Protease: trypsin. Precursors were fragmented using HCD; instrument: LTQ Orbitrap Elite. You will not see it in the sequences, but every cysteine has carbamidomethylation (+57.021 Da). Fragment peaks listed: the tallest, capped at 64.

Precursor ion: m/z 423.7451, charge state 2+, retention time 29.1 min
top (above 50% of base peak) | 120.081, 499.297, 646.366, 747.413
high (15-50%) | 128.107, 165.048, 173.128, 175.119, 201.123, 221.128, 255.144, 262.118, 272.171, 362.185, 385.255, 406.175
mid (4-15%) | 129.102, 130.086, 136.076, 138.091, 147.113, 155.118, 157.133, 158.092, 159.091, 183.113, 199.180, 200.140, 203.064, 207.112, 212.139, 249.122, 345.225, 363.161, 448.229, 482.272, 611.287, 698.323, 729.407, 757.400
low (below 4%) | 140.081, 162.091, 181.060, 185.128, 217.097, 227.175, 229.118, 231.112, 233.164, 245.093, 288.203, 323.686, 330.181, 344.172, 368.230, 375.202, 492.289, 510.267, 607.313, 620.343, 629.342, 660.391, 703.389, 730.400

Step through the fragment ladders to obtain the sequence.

From precursor m/z 423.7451 and charge 2+, the neutral mass comes to 845.476 Da.

y series, read from the C-terminus, starting from water plus a proton (19.018):
y1 175.119: +156.101 = R
y2 272.171: +97.052 = P
y3 385.255: +113.084 = L/I
y4 499.297: +114.042 = N
y5 646.366: +147.069 = F
y6 747.413: +101.047 = T
MH+ minus the last y ion: 99.07 = V

The matched sequence, VTFNIPR, has a theoretical mass of 845.476 Da. Caveat: nothing in these steps tells L from I.

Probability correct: 99%
Marked peaks: {"120.08": "Imm-F", "158.09": "y1-NH3", "173.13": "a2", "175.12": "y1", "183.11": "b2-H2O", "201.12": "b2", "221.13": "int. TF-CO", "231.11": "int. TF-H2O", "249.12": "int. TF", "255.14": "y2-NH3", "262.12": "int. FN", "272.17": "y2", "323.69": "y5++", "330.18": "b3-H2O", "368.23": "y3-NH3", "375.20": "int. FNI", "385.26": "y3", "482.27": "y4-NH3", "499.30": "y4", "629.34": "y5-NH3", "646.37": "y5", "729.41": "y6-H2O", "747.41": "y6"}